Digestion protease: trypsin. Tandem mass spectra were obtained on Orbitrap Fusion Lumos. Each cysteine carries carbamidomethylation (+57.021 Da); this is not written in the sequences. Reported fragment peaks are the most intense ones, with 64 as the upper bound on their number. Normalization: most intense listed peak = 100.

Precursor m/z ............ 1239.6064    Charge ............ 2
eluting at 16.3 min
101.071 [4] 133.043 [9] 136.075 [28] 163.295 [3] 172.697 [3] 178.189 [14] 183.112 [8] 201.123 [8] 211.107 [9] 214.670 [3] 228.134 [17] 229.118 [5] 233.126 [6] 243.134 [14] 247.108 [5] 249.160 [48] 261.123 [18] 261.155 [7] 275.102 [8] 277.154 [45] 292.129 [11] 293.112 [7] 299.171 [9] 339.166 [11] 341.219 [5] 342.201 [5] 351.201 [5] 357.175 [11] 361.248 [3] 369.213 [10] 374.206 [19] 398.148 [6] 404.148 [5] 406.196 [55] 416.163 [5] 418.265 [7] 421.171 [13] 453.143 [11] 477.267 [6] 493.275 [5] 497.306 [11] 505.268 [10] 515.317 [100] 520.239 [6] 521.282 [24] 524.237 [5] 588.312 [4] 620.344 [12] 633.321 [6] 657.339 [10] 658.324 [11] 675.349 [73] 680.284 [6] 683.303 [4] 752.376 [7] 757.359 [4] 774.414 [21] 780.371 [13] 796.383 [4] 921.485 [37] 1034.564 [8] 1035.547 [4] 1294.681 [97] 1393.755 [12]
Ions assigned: 361.248 -> y3, 418.265 -> y4, 515.317 -> y5, 675.349 -> y6, 774.414 -> y7, 921.485 -> y8, 1034.564 -> y9, 1294.681 -> y11, 1393.755 -> y12, 277.154 -> b2, 406.196 -> b3, 505.268 -> b4, 633.321 -> b5, 796.383 -> b6, 497.306 -> y5-H2O, 657.339 -> y6-H2O, 658.324 -> y6-NH3, 249.160 -> a2, 477.267 -> a4, 201.123 -> internal EV-CO, 211.107 -> internal EV-H2O, 228.134 -> internal VQ, 229.118 -> internal EV, 233.126 -> internal PY-CO, 243.134 -> internal LE, 261.123 -> internal PY, 275.102 -> internal YE-H2O, 292.129 -> internal QY, 293.112 -> internal YE, 339.166 -> internal EVQ-H2O, 342.201 -> internal LEV, 357.175 -> internal EVQ, 369.213 -> internal PGTL, 374.206 -> internal PYI, 421.171 -> internal QYE, 453.143 -> internal YEC, 520.239 -> internal EVQY, 620.344 -> internal PYIFV, 780.371 -> internal PYIFVC, 101.071 -> Imm-Q, 133.043 -> Imm-C(cam), 136.075 -> Imm-Y
Peptide: YLEVQYECVPYIFVCPGTLK
Estimated confidence: near certain, 99%
Modified residues: only the fixed ones | Calculated mass: 2477.2011 Da | Precursor error: -1.1 ppm | Intensity explained: 85% | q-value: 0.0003